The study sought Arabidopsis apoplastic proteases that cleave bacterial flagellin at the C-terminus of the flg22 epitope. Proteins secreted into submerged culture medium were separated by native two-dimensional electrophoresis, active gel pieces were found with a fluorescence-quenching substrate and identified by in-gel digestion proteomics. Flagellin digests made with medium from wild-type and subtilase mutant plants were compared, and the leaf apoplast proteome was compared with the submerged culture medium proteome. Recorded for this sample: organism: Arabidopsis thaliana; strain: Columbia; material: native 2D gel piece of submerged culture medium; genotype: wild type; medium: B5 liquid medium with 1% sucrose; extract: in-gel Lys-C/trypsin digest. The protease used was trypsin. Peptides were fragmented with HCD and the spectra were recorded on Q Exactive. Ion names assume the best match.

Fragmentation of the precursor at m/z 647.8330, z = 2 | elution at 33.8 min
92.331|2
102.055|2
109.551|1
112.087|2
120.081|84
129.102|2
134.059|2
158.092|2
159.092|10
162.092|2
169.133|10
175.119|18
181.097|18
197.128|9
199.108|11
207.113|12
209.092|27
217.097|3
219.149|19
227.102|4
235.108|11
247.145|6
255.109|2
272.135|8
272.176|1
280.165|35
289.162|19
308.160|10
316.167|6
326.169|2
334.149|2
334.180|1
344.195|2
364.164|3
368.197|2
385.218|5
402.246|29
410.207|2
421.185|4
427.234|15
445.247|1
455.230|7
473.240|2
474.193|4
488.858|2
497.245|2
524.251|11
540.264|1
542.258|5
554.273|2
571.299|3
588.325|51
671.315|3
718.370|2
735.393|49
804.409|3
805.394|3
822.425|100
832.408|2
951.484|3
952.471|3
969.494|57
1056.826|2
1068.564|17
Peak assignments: 175.119 -> y1, 289.162 -> y2, 402.246 -> y3, 588.325 -> y4, 735.393 -> y5, 368.197 -> y5 2+, 822.425 -> y6, 969.494 -> y7, 1068.564 -> y8, 227.102 -> b2, 326.169 -> b3, 473.240 -> b4, 158.092 -> y1-NH3, 272.135 -> y2-NH3, 385.218 -> y3-NH3, 571.299 -> y4-NH3, 718.370 -> y5-NH3, 804.409 -> y6-H2O, 805.394 -> y6-NH3, 951.484 -> y7-H2O, 952.471 -> y7-NH3, 209.092 -> b2-H2O, 308.160 -> b3-H2O, 455.230 -> b4-H2O, 542.258 -> b5-H2O, 102.055 -> a1, 199.108 -> a2, 445.247 -> a4, 169.133 -> internal-PV-CO, 197.128 -> internal-PV, 207.113 -> internal-FS-CO, 217.097 -> internal-FS-H2O, 219.149 -> internal-VF-CO, 235.108 -> internal-FS, 247.145 -> internal-VF, 344.195 -> internal-PVF, 421.185 -> internal-SFW, 112.087 -> R-NH3 immonium, 120.081 -> F immonium, 159.092 -> W immonium
Candidates:
  EPVFSFWLNR - near certain, 99%
Mass error: +0.6 ppm | Bond coverage: 8 of 9 | Observed mass: 1293.651 Da